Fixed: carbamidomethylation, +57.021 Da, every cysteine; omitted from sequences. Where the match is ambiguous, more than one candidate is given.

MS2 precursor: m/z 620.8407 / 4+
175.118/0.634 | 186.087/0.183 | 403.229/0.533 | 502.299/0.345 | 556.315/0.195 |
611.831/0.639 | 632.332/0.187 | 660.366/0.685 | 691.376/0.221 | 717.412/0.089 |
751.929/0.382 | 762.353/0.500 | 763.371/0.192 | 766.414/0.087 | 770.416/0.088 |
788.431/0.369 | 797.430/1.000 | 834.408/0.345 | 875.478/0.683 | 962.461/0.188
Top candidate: AIQVLREQRPELCVGAGTVLDR (90%)
Mods: only the fixed ones; Precursor mass error: +0.3 ppm; Share of listed intensity explained: 61%; Cleavages seen: 8 of 21; Order not shown by the fragments: A1-L12, G17-T18, L20-D21
Ions assigned:
175.118: y1
403.229: y3
502.299: y4
660.366: y6
788.431: y8
717.412: b12^2
797.430: b13^2
875.478: b15^2
770.416: y8-18
186.087: int. GAG

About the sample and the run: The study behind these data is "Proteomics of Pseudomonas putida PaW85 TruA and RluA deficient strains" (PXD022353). The material is from Pseudomonas putida KT2440. Conditions of this sample: strain: PaW85 (KT2440 isogenic); material: whole cells; genotype: rluA deletion; medium: M9 glucose + casamino acids; time: mid-log phase. Proteolytic enzyme: trypsin. Instrument | LTQ Orbitrap XL.